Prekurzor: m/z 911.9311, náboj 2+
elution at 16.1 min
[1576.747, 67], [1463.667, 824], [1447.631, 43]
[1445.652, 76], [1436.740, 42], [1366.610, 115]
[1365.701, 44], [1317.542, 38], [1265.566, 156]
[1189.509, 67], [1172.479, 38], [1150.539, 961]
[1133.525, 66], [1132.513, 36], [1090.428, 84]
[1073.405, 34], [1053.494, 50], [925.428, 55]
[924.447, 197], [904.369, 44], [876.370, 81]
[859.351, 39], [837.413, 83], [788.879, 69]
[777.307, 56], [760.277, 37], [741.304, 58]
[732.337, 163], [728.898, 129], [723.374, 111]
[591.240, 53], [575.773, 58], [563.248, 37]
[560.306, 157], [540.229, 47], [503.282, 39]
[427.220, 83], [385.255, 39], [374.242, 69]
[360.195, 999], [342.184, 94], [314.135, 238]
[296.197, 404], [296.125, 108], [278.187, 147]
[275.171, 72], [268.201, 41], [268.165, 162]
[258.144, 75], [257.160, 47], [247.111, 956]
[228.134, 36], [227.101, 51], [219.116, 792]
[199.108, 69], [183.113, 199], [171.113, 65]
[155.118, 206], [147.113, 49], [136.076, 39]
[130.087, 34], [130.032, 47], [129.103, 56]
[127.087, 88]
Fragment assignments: 147.113 = y1 | 275.171 = y2 | 374.242 = y3 | 503.282 = y4 | 560.306 = y5 | 723.374 = y6 | 837.413 = y7 | 924.447 = y8 | 1053.494 = y9 | 1150.539 = y10 | 575.773 = y10^2 | 1265.566 = y11 | 1366.610 = y12 | 1463.667 = y13 | 732.337 = y13^2 | 1576.747 = y14 | 788.879 = y14^2 | 247.111 = b2 | 360.195 = b3 | 129.103 = y1-H2O | 130.087 = y1-NH3 | 257.160 = y2-H2O | 258.144 = y2-NH3 | 1132.513 = y10-H2O | 1133.525 = y10-NH3 | 1445.652 = y13-H2O | 183.113 = b2-CH4SO | 296.197 = b3-CH4SO | 342.184 = b3-H2O | 219.116 = a2 | 171.113 = internal-PT-CO | 199.108 = internal-PT | 227.101 = internal-PE | 228.134 = internal-VQ | 296.125 = internal-PTD-H2O | 314.135 = internal-PTD | 427.220 = internal-LPTD | 540.229 = internal-PTDPE | 591.240 = internal-PESNY | 136.076 = Y immonium
Leading candidate: M(ox)VLPTDPESNYGEVQK, 99%
Modifications: oxidation on M1
Molecular formula: C78H123N19O29S
Theoretical neutral mass: 1821.8455 Da
Mass error: +1.2 ppm
Explained intensity: 83%
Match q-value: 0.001

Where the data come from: Sample details: organism: Anoplocephala perfoliata; material: excretory-secretory products (culture supernatant of adult worms); medium: supplemented DMEM; time: 5 h in vitro maintenance. Digested with trypsin. Acquired on Q Exactive HF.